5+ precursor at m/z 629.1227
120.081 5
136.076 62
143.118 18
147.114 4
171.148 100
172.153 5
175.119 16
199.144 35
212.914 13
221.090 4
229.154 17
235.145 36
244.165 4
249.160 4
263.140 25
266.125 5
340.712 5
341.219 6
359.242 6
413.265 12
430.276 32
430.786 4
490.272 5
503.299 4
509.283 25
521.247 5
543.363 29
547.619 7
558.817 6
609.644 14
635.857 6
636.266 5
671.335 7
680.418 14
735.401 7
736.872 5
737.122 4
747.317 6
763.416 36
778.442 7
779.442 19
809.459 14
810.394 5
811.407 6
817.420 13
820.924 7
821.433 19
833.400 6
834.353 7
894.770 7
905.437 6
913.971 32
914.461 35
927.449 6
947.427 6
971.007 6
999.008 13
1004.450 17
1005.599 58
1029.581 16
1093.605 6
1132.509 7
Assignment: VVYVMTHDSIGLGEDGPTHQPVEHLAALR
Probability correct: 0.99
Chemical formula: C138H217N39O43S
Monoisotopic mass: 3140.5713 Da
Error: +1.8 ppm
Share of listed intensity explained: 67%
Backbone bonds with an ion: 15 of 28
From protein: Transketolase (tkt, Q57BF3)
Neutral mass: 3140.577 Da
Order not shown by the fragments: V4-I10, G11-L12, G13-E14, P17-T18, H19-Q20, P21-V22, A27-L28
Interpreted peaks: 136.076: Imm-Y; 171.148: a2; 172.153: a2 13C; 175.119: y1; 199.144: b2; 235.145: VY-CO internal; 263.140: VY internal; 266.125: HQ internal; 340.712: y6^2; 341.219: IGLG internal; 359.242: y3; 430.276: y4; 490.272: y13^3; 503.299: y9^2; 509.283: y14^3; 543.363: y5; 547.619: y15^3; 558.817: y10-NH3^2; 609.644: y17^3; 635.857: y11^2; 680.418: y6; 763.416: y14^2; 809.459: y7; 820.924: y15^2; 905.437: y17-NH3^2; 913.971: y17^2; 927.449: y26^3; 999.008: y19^2; 1005.599: y9

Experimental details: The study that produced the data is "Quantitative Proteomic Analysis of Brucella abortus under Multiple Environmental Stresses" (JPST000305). Species of origin: Brucella abortus. Experimental condition: strain: 104-M; material: cells. The sample was digested using trypsin. The instrument was Q Exactive.